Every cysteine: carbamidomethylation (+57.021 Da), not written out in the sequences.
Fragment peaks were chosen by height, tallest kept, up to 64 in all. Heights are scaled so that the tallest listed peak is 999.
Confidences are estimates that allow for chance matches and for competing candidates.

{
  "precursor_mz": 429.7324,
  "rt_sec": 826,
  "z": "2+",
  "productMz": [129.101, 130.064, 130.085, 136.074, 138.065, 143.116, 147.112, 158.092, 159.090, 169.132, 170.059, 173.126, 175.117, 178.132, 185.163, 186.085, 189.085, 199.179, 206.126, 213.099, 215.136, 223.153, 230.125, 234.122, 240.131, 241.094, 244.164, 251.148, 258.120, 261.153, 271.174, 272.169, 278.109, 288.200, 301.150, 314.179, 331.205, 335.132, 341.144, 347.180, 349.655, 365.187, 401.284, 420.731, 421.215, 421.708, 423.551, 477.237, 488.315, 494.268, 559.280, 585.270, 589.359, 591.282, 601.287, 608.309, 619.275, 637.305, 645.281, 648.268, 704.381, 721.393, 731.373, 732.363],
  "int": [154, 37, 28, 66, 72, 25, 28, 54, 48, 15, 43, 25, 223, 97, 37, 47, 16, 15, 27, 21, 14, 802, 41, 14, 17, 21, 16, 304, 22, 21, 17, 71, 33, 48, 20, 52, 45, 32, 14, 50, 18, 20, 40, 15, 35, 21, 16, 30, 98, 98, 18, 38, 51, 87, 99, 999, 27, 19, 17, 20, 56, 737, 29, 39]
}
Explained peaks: 175.117 = y1 | 331.205 = y3 | 494.268 = y4 | 608.309 = y5 | 721.393 = y6 | 251.148 = b2 | 365.187 = b3 | 585.270 = b5 | 158.092 = y1-NH3 | 314.179 = y3-NH3 | 477.237 = y4-NH3 | 591.282 = y5-NH3 | 347.180 = b3-H2O | 223.153 = a2 | 421.215 = parent-NH3²⁺ | 278.109 = int NY | 335.132 = int NYG | 136.074 = immonium Y
Suggested sequence: HINYGVR
Probability correct: 99%
Chemical formula: C38H59N13O10
Precursor error: -0.6 ppm
Share of listed intensity explained: 69%
Cleavages seen: 6 of 6
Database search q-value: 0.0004
Measured neutral mass: 857.450 Da
Stretches of unproven order: none

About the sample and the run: For digestion, trypsin was used. Precursors were fragmented using HCD; instrument: Orbitrap Exploris 480.